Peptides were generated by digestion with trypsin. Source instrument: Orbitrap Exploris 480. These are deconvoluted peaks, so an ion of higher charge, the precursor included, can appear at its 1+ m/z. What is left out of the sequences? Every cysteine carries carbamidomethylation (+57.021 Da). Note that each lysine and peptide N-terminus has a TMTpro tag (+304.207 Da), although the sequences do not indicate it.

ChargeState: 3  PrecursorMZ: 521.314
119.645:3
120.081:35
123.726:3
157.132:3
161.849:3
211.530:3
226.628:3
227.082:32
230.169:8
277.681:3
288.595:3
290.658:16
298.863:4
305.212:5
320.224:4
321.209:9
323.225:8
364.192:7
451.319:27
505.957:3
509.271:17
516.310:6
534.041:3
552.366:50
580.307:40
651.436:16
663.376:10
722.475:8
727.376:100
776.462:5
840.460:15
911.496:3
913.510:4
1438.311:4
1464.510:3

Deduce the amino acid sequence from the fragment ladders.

The precursor at m/z 521.314 with charge 3+ has a neutral mass of 1560.920 Da.

y series, reading in from the C-terminus, initial value water plus a proton (19.018):
y1 451.319: +432.301 = K(+304.21)
y2 552.366: +101.047 = T
y3 651.436: +99.070 = V
y4 722.475: +71.039 = A
Final y -> MH+: 839.45 = a gap, not read here

From a start of one proton (1.007), the b ions read from the N-terminal end:
b2 509.271: +508.264 = a gap that may be G + M(+15.99), after taking off the terminal +304.21 (this step gives no order)
b3 580.307: +71.036 = A
b4 727.376: +147.069 = F
b5 840.460: +113.084 = L/I
b6 911.496: +71.036 = A
MH+ - H2O - last b ion: 632.42 = a gap, not read here

Combined: (508.264 Da)AFLAVTK. These steps give only the mass of each gap. L stands for leucine or isoleucine, which have the same mass.

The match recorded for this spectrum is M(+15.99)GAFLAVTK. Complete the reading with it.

508.264: (+304.21)-M(+15.99)G, 508.264 by calculation
Whole peptide: calculated 1560.919 Da, measured 1560.920.

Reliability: high, 99%
Explained peaks: 451.319 y1, 552.366 y2, 651.436 y3, 722.475 y4, 509.271 b2, 580.307 b3, 727.376 b4, 840.460 b5, 911.496 b6, 516.310 b3-CH4SO, 663.376 b4-CH4SO, 776.462 b5-CH4SO, 120.081 imm. F, 305.212 intact tag